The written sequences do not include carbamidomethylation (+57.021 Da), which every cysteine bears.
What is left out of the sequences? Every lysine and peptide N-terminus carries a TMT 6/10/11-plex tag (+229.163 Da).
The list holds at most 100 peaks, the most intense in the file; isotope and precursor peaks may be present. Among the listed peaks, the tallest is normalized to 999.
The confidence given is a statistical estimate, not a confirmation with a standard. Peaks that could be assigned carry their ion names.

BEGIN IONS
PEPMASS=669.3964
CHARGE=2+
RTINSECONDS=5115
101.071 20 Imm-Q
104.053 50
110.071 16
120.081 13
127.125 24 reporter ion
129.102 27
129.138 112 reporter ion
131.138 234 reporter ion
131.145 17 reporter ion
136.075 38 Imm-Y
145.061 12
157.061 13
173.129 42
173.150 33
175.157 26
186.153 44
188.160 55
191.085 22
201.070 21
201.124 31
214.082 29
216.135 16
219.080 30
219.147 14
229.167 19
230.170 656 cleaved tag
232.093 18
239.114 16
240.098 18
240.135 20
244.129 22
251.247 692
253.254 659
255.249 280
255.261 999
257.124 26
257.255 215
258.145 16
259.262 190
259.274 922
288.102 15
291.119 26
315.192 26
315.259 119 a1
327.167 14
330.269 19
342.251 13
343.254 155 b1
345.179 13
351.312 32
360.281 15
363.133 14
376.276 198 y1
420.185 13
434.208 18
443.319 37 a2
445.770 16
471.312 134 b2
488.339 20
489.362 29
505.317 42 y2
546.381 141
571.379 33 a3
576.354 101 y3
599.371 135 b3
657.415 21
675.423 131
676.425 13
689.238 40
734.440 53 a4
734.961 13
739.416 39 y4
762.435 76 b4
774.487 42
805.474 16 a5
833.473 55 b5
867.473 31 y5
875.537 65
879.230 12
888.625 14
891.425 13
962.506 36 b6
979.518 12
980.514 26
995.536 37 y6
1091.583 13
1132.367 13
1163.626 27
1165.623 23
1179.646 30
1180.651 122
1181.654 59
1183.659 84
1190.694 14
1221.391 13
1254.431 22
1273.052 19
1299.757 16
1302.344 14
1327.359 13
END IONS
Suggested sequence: LQQYAEK
Certainty: 0.99
Modified residues: only the fixed ones
Elemental formula: C55[13C]8H102N12[15N]2O17
Monoisotopic mass: 1336.7756 Da
Precursor error: +1.9 ppm
Intensity explained: 29%
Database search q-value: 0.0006
Protein match: Elongation factor 1-beta (MGAL_10B089654, A0A8B6H785)
Protein's organism: Mytilus galloprovincialis
Precursor neutral mass: 1336.778 Da

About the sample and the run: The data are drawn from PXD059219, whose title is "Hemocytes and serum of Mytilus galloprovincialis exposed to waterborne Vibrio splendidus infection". Species sampled: Mytilus galloprovincialis. Experimental condition: run type: fraction series; material: hemocytes; tmt mix: 5 control and 5 Vibrio splendidus infected pools; fraction: high pH fraction 5. The digestion used trypsin. Instrument for these spectra: LTQ Orbitrap Elite.